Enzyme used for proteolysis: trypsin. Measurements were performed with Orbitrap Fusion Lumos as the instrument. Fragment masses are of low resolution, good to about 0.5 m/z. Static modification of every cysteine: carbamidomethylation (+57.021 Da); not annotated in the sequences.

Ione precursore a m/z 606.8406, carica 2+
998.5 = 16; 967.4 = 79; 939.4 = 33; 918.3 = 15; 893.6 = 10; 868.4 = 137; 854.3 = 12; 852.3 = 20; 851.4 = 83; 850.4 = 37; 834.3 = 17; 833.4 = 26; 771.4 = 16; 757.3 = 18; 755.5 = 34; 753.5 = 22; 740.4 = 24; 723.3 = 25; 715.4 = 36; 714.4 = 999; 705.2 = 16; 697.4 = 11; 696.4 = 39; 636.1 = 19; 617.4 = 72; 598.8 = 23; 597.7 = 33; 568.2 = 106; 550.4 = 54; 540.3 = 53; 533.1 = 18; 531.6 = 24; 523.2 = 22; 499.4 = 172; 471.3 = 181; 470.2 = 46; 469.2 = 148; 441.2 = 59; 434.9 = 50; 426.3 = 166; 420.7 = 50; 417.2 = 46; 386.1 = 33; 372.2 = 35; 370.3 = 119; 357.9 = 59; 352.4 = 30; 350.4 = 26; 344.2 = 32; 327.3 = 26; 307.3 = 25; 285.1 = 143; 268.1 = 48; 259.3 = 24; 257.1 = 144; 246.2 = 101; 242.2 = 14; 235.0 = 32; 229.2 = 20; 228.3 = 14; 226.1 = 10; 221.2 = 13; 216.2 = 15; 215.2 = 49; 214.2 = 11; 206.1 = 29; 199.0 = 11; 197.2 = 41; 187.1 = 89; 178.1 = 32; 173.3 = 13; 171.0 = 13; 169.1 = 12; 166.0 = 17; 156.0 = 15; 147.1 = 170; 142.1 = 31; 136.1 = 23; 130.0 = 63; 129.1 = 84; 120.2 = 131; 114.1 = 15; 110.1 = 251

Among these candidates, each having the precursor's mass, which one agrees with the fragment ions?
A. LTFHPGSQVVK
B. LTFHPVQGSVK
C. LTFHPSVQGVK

A, i.e. LTFHPGSQVVK.

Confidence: secure, 99%
Fragment ions:
| m/z | ion |
|---|---|
| 714.4 | y7 |
| 110.1 | H immonium |
| 471.3 | a4 |
| 499.4 | b4 |
| 147.1 | y1 |
| 426.3 | y8++ |
| 868.4 | b8 |
| 120.2 | F immonium |
| 246.2 | y2 |
| 187.1 | a2 |
| 129.1 | y1-H2O |
| 851.4 | y8 or b8-NH3 |
| 967.4 | b9 |
| 617.4 | y6 |
| 357.9 | y7++ |
| 550.4 | y10++ |
| 215.2 | b2 |
| 197.2 | b2-H2O |
| 696.4 | y7-H2O |
| 850.4 | b8-H2O |
| 715.4 | y7 isotope |
| 344.2 | b3-H2O |
| 833.4 | y8-H2O |
| 740.4 | b7 |
| 229.2 | y2-NH3 |
| 834.3 | y8-H2O isotope |